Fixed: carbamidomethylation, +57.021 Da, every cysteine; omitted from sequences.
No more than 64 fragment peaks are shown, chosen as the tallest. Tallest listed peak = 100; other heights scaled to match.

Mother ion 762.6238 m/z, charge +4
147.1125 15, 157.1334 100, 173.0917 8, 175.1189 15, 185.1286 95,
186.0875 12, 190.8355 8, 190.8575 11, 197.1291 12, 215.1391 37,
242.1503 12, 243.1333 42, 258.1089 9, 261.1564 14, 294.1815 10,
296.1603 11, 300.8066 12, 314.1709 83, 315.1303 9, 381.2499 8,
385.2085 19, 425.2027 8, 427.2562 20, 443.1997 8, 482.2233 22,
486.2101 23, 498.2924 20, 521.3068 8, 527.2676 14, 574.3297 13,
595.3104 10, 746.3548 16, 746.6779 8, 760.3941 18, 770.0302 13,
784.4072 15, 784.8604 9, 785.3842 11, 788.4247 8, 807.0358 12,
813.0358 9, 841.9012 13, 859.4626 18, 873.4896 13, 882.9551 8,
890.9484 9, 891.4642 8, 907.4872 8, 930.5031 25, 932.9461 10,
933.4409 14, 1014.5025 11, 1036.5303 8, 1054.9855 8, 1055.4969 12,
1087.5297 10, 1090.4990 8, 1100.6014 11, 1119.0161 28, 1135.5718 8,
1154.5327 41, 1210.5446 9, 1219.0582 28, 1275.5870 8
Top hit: ALELAIEAGAEDVREAEDEEEEKNLFK
Confidence: high, 99%
Next best: nothing close
Molecular formula: C130H207N33O51
Monoisotopic mass: 3046.4619 Da
Error: +1.4 ppm
Explained intensity: 63%
Backbone bonds with an ion: 16 of 26
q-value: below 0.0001
Organism: Rattus norvegicus
Observed mass: 3046.466 Da
Assigned peaks: y1 = 147.11, a2 = 157.13, b2 = 185.13, internal-LE-CO = 215.14, internal-LE = 243.13, internal-EAG = 258.11, y4 2+ = 261.16, y2 = 294.18, b3-H2O = 296.16, b3 = 314.17, internal-AIEA = 385.21, b4 = 427.26, b5 = 498.29, y4 = 521.31, y19 3+ = 746.35, y20 3+ = 770.03, b15 2+ = 784.41, y21 3+ = 813.04, y7 = 907.49, y15 2+ = 932.95, b18-NH3 2+ = 933.44, y8 = 1036.53, y17 2+ = 1054.99, y18 2+ = 1090.50, y19 2+ = 1119.02, y20 2+ = 1154.53, y21-NH3 2+ = 1210.54, y21 2+ = 1219.06, y22 2+ = 1275.59

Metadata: Source species: Rattus norvegicus. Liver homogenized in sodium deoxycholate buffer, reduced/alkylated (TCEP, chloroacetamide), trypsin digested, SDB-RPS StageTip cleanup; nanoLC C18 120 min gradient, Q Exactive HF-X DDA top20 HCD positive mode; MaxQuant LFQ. Experimental condition: strain: Sprague-Dawley; material: liver; treatment: none (standard diet alone); dose: 0 mg/kg body weight; medium: standard diet; time: 12 weeks. Digestion protease: trypsin. Acquired with HCD fragmentation.